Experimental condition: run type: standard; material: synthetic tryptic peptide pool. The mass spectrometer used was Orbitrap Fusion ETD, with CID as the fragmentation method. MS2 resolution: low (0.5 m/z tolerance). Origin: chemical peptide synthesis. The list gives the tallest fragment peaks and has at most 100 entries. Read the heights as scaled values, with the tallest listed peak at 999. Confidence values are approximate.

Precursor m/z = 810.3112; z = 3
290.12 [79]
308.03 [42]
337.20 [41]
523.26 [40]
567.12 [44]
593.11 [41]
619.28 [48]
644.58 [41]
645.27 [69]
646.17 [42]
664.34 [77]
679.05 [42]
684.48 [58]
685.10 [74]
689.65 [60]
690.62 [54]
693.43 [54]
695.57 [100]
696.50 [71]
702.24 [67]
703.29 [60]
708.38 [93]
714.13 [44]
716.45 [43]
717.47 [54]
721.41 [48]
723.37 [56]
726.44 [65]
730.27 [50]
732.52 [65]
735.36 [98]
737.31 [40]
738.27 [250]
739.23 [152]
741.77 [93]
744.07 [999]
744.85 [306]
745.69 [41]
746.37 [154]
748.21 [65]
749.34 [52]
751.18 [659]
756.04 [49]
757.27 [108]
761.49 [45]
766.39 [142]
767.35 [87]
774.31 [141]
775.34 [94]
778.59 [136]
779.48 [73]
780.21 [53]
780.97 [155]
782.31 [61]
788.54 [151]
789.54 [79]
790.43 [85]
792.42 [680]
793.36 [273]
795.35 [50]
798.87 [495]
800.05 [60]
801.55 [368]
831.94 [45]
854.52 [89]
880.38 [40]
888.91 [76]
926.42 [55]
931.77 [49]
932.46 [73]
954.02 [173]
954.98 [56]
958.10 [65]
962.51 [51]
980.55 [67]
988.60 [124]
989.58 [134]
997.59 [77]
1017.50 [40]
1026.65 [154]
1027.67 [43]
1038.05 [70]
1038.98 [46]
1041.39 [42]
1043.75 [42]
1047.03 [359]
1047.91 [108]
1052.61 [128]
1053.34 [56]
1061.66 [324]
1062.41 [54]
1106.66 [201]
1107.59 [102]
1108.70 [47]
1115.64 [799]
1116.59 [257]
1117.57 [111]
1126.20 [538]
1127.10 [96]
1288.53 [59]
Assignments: y2 +EC(cam) = 308.03; y4 +SQ = 523.26; y7 +HHE = 926.42; y8 +D = 1041.39; y10 +SC(cam) = 1288.53; y11++ +T = 695.57; y12++ +W = 788.54; y13++ +S = 831.94; y16++ +DSL = 989.58; y17++ +D = 1047.03; y18++ +H = 1115.64; y18+++ = 744.07; b3 +AQH = 337.20; b5 +DD = 567.12; b8 +SLS = 854.52; b16++ = 954.02; b18++ +SQ = 1061.66; b19++ +E = 1126.20; b19+++ = 751.18; y2-H2O = 290.12; b17-H2O++ = 988.60; b18-H2O++ = 1052.61
Possible identities: {"AQHDDSLSWTSC(cam)DHHESQEC(cam)": "99%"}
Modifications: carbamidomethylation on C12 and carbamidomethylation on C20 | Monoisotopic mass: 2427.9081 Da | Error: +1.5 ppm | Matched intensity: 39% | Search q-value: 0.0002 | Observed mass: 2427.912 Da | Peptide ends: one end was not made by the enzyme